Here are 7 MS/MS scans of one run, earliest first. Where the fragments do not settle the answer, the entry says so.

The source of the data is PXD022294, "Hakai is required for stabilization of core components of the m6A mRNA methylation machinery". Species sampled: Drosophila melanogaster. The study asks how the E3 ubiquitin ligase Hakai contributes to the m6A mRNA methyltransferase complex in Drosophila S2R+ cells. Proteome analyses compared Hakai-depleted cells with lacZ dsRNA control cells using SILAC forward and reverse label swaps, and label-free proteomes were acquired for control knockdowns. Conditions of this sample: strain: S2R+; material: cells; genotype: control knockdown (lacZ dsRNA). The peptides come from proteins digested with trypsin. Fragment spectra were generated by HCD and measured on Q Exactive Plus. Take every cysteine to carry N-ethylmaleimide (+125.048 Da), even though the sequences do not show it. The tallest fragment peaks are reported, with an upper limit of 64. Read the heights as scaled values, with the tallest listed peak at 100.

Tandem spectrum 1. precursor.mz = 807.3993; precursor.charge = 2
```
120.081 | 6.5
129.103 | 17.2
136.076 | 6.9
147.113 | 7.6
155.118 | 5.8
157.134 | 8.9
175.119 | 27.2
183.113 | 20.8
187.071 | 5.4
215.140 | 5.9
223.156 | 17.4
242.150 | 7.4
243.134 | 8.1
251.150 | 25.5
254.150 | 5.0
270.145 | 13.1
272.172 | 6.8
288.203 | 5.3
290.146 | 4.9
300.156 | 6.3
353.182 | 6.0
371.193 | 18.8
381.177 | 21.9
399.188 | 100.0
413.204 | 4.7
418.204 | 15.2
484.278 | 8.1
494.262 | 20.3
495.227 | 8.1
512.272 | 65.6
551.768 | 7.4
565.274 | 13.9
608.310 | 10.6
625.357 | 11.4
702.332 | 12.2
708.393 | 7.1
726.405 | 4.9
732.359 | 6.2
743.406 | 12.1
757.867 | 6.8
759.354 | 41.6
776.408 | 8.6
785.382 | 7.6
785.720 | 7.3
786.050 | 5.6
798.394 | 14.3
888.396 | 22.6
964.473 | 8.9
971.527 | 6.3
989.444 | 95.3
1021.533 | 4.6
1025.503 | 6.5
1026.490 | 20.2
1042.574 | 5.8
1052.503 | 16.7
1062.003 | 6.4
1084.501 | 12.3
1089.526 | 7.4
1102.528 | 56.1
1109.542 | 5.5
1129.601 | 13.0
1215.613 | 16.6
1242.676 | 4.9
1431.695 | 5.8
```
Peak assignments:
m/z 175.12: y1+ +R
m/z 290.15: y2+ +D
m/z 418.20: y4+ +GA
m/z 565.27: y5+ +F
m/z 702.33: y6+ +H
m/z 759.35: y7+ +G
m/z 888.40: y8+ +E
m/z 989.44: y9+ +T
m/z 495.23: y9++
m/z 1102.53: y10+ +I
m/z 551.77: y10++
m/z 1215.61: y11+ +L
m/z 608.31: y11++
m/z 1431.70: y13+ +SE
m/z 183.11: b2+ +(+26)-VG
m/z 270.15: b3+ +S
m/z 399.19: b4+ +E
m/z 512.27: b5+ +L
m/z 625.36: b6+ +I
m/z 726.41: b7+ +T
m/z 381.18: b4-H2O+
m/z 494.26: b5-H2O+
m/z 708.39: b7-H2O+
m/z 155.12: a2+
m/z 242.15: a3+
m/z 371.19: a4+
m/z 484.28: a5+
m/z 798.39: parent-H2O++
m/z 187.07: int(EG)
m/z 215.14: int(IT)
m/z 243.13: int(EL)
m/z 120.08: F immonium
Match: (+26)-VGSELITEGHFGADR (prob. 65%)
Precursor neutral mass: 1612.784 Da

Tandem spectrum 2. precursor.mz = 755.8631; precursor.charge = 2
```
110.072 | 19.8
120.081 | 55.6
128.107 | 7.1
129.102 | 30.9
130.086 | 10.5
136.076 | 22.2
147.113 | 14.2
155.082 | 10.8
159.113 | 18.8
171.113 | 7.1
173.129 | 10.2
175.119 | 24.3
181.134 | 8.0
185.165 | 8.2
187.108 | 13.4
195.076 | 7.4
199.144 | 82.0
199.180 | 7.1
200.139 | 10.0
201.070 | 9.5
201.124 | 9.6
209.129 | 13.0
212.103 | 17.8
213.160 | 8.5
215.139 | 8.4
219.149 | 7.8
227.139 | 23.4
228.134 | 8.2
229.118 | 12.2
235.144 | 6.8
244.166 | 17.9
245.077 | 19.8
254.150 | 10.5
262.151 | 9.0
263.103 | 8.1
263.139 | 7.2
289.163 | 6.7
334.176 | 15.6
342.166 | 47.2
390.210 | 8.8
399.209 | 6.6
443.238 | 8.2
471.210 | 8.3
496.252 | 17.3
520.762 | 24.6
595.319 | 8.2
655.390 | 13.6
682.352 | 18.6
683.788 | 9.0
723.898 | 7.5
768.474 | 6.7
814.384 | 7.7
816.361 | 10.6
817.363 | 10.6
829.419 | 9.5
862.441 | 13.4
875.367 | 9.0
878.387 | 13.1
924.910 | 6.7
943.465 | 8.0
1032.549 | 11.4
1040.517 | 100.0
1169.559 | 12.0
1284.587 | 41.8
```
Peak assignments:
m/z 175.12: y1+ +R
m/z 496.25: y4+ +SYA
m/z 595.32: y5+ +V
m/z 682.35: y6+ +S
m/z 829.42: y7+ +F
m/z 943.47: y8+ +N
m/z 1040.52: y9+ +P
m/z 520.76: y9++
m/z 1169.56: y10+ +E
m/z 1284.59: y11+ +D
m/z 227.14: b2+ +(ac)-AI
m/z 342.17: b3+ +D
m/z 471.21: b4+ +E
m/z 209.13: b2-H2O+
m/z 199.14: a2+
m/z 159.11: int(SV-CO)
m/z 187.11: int(SV)
m/z 201.12: int(ID-CO)
m/z 212.10: int(PN)
m/z 229.12: int(ID)
m/z 245.08: int(DE)
m/z 334.18: int(FSV)
m/z 120.08: F immonium
m/z 136.08: Y immonium
Match: (ac)-AIDEPNFSVSYAR (prob. 75%)
Precursor neutral mass: 1509.712 Da

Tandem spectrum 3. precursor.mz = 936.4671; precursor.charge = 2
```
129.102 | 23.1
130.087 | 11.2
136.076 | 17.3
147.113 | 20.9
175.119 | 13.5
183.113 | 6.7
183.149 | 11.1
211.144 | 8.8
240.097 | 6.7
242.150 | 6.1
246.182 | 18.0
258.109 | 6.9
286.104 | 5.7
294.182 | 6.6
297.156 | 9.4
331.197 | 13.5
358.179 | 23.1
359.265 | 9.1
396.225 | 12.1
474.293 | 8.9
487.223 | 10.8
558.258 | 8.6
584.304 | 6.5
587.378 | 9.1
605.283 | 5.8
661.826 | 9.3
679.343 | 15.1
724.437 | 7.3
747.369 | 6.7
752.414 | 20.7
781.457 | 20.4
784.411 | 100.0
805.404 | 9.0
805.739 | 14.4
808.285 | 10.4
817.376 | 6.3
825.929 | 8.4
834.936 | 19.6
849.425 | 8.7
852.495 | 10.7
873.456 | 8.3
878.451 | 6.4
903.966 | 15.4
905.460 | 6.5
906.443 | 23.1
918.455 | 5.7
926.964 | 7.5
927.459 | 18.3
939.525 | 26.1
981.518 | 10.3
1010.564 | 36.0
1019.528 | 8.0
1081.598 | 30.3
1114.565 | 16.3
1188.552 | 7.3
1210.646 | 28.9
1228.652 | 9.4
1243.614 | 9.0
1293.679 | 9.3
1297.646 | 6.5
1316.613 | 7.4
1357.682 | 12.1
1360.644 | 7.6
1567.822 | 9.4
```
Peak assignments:
m/z 147.11: y1+ +K
m/z 246.18: y2+ +V
m/z 359.27: y3+ +I
m/z 474.29: y4+ +D
m/z 587.38: y5+ +L
m/z 724.44: y6+ +H
m/z 781.46: y7+ +G
m/z 852.50: y8+ +A
m/z 939.53: y9+ +S
m/z 1010.56: y10+ +A
m/z 1081.60: y11+ +A
m/z 1210.65: y12+ +E
m/z 1357.68: y13+ +M(ox)
m/z 679.34: y13++
m/z 1567.82: y15+ +PL
m/z 784.41: y15++
m/z 834.94: y16++ +T
m/z 878.45: y17++ +S
m/z 129.10: y1-H2O+
m/z 130.09: y1-NH3+
m/z 1293.68: y13-CH4SO+
m/z 752.41: y15-CH4SO++
m/z 825.93: y16-H2O++
m/z 286.10: b3-H2O+
m/z 903.97: parent-CH4SO++
m/z 926.96: parent-H2O++
m/z 927.46: parent-NH3++
m/z 183.15: int(PL-CO)
m/z 211.14: int(PL)
m/z 358.18: int(PLM(ox))
m/z 487.22: int(PLM(ox)E)
m/z 558.26: int(PLM(ox)EA)
Match: DSTPLM(ox)EAASAGHLDIVK picked at isotope +1 (prob. 99%)
Precursor neutral mass: 1870.920 Da (M+1 peak); Order taken from the database: P4-L5

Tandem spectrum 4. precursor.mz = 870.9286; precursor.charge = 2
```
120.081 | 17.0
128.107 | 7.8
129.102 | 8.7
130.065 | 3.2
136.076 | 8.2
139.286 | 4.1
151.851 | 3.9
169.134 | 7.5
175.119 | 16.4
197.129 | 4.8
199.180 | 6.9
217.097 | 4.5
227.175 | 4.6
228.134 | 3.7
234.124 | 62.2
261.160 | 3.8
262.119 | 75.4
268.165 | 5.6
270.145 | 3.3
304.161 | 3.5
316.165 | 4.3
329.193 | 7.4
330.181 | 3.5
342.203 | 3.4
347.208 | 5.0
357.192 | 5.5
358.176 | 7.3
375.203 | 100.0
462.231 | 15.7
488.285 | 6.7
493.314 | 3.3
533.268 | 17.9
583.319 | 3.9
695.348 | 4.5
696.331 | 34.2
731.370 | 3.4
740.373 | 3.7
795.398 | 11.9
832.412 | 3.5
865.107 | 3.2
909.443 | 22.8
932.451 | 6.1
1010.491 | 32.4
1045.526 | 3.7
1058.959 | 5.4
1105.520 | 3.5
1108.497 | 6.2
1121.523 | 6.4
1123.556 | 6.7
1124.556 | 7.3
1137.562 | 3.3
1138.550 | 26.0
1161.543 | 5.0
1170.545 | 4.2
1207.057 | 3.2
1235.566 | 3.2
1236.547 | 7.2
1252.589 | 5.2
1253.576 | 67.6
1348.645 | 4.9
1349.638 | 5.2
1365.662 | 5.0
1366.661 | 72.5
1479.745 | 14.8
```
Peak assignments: none
Match: unidentified
Precursor neutral mass: 1739.843 Da

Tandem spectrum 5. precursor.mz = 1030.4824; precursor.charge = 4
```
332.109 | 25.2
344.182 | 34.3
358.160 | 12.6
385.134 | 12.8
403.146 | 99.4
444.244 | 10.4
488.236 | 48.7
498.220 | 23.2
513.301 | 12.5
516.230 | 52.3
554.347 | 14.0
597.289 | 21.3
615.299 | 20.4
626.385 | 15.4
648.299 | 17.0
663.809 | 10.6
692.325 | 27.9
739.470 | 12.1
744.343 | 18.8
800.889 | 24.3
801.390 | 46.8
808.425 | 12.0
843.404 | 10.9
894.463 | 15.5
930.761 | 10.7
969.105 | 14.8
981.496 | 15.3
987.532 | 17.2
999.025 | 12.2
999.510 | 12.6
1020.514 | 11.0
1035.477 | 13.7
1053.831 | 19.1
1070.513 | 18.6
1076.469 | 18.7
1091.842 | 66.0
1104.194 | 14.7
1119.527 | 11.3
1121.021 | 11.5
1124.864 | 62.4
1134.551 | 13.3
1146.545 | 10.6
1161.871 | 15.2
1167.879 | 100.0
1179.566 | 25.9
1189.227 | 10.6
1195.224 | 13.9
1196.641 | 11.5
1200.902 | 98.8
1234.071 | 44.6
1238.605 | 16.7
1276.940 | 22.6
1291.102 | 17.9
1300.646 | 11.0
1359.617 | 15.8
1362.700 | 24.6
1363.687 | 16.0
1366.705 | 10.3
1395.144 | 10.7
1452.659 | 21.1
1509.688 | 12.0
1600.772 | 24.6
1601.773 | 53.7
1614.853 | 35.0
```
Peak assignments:
m/z 648.30: y5+
m/z 1076.47: y9+
m/z 663.81: y11++ +HL
m/z 1070.51: y19++
m/z 1121.02: y20++ +T
m/z 1234.07: y22++ +PE
m/z 1291.10: y23++ +N
m/z 1359.62: y24++ +H
m/z 1395.14: y25++ +A
m/z 1452.66: y26++ +D
m/z 1053.83: y29+++ +AAI
m/z 1091.84: y30+++ +N
m/z 1124.86: y31+++ +V
m/z 1167.88: y32+++ +E
m/z 1200.90: y33+++ +V
m/z 1238.61: y34+++ +I
m/z 1276.94: y35+++ +D
m/z 403.15: b4+
m/z 516.23: b5+ +I
m/z 615.30: b6+ +V
m/z 744.34: b7+ +E
m/z 843.40: b8+ +V
m/z 385.13: b4-H2O+
m/z 498.22: b5-H2O+
m/z 597.29: b6-H2O+
m/z 488.24: a5+
m/z 332.11: int(SED)
m/z 358.16: int(EDI)
Match: ASEDIVEVNAAIDAHNPETALASVQEDHLNQADQEM(ox)PK picked at isotope +3 (prob. 45%); or ASEDIVEVN(deam)AAIDAHNPETALASVQEDHLNQADQEM(ox)PK picked at isotope +2 (prob. 40%)
A deamidated peptide is hard to tell from a heavier isotope of the unmodified one.
Precursor neutral mass: 4117.900 Da (M+3 peak)

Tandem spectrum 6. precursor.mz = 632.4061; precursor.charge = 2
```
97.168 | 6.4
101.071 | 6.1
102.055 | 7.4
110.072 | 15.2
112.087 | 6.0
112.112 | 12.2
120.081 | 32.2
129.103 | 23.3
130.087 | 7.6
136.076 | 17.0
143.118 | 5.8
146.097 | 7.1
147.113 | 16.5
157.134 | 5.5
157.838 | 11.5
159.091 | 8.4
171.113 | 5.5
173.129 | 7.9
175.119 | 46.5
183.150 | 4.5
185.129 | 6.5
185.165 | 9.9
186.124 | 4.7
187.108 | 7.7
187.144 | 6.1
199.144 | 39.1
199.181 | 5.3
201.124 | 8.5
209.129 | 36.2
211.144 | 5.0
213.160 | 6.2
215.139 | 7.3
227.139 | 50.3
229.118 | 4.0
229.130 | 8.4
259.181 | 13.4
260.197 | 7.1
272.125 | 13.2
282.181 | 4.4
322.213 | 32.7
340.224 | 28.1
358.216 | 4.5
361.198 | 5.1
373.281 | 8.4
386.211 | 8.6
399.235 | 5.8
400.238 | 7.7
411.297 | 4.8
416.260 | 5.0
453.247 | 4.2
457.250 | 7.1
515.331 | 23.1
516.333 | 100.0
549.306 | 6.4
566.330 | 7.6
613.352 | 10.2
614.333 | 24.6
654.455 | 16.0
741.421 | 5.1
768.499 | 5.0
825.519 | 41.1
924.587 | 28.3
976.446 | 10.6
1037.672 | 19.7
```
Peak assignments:
m/z 147.11: y1+ +K
m/z 260.20: y2+ +L
m/z 373.28: y3+ +L
m/z 654.46: y6+ +PAI
m/z 768.50: y7+ +N
m/z 825.52: y8+ +G
m/z 924.59: y9+ +V
m/z 1037.67: y10+ +L
m/z 227.14: b2+ +(+26)-LS
m/z 340.22: b3+ +L
m/z 129.10: y1-H2O+
m/z 130.09: y1-NH3+
m/z 209.13: b2-H2O+
m/z 322.21: b3-H2O+
m/z 112.11: a1+
m/z 199.14: a2+
m/z 282.18: int(PAI)
m/z 411.30: int(AILL)
Match: (+26)-LSLVGNPAILLK (prob. 80%)
Precursor neutral mass: 1262.798 Da

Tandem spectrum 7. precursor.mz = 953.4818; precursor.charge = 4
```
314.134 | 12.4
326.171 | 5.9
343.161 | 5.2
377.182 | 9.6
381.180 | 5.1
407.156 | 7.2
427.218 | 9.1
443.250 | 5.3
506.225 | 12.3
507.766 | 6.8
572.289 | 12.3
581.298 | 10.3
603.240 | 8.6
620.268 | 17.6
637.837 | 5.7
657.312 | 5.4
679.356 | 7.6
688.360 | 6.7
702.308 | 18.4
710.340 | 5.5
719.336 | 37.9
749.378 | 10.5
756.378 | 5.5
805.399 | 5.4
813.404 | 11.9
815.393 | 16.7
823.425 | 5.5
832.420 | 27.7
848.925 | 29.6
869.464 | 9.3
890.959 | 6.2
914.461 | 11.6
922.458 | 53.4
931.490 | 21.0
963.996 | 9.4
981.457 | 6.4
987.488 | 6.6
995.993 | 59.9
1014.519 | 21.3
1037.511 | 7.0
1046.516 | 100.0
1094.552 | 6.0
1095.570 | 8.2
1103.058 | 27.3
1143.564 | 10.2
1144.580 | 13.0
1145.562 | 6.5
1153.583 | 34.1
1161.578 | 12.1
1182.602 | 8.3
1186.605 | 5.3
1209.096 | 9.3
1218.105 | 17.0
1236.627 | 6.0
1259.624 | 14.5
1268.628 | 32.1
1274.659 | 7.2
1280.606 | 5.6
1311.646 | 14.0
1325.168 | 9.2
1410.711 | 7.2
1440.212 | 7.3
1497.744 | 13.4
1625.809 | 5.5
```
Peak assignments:
m/z 381.18: y3+ +M(ox)SK
m/z 581.30: y5+ +SL
m/z 710.34: y6+ +E
m/z 823.43: y7+ +L
m/z 1095.57: y10+ +GSK
m/z 1182.60: y11+ +S
m/z 1311.65: y12+ +E
m/z 1410.71: y13+ +V
m/z 1497.74: y14+ +S
m/z 749.38: y14++
m/z 1625.81: y15+ +Q
m/z 813.40: y15++
m/z 848.93: y16++ +A
m/z 922.46: y17++ +F
m/z 995.99: y18++ +F
m/z 1046.52: y19++ +T
m/z 1103.06: y20++ +L
m/z 1153.58: y21++ +T
m/z 1218.11: y22++ +E
m/z 1268.63: y23++ +T
m/z 1325.17: y24++ +I
m/z 1440.21: y26++ +TE
m/z 377.18: b3+ +VNY
m/z 506.23: b4+ +E
m/z 620.27: b5+ +N
m/z 719.34: b6+ +V
m/z 832.42: b7+ +I
m/z 931.49: b8+ +V
m/z 1161.58: b10+ +TE
m/z 1274.66: b11+ +I
m/z 964.00: y18-CH4SO++
m/z 987.49: y18-NH3++
m/z 1037.51: y19-H2O++
m/z 1094.55: y20-NH3++
m/z 1144.58: y21-H2O++
m/z 1209.10: y22-H2O++
m/z 1236.63: y23-CH4SO++
m/z 1259.62: y23-H2O++
m/z 603.24: b5-NH3+
m/z 702.31: b6-NH3+
m/z 815.39: b7-NH3+
m/z 914.46: b8-NH3+
m/z 1014.52: b9-H2O+
m/z 1143.56: b10-H2O+
m/z 343.16: int(ENV)
m/z 407.16: int(NYE)
m/z 443.25: int(IVTE)
Match: VNYENVIVTEITETLTFFAQSVESGSKLESLM(ox)SK picked at isotope +1 (prob. 99%)
Protein match: Staphylococcal nuclease domain-containing protein 1 (Tudor-SN, Q9W0S7); Location: 700-733; Species: Drosophila melanogaster; Precursor neutral mass: 3809.898 Da (M+1 peak); Order taken from the database: V1-Y3, T9-E10, G25-K27, S30-L31, M32-K34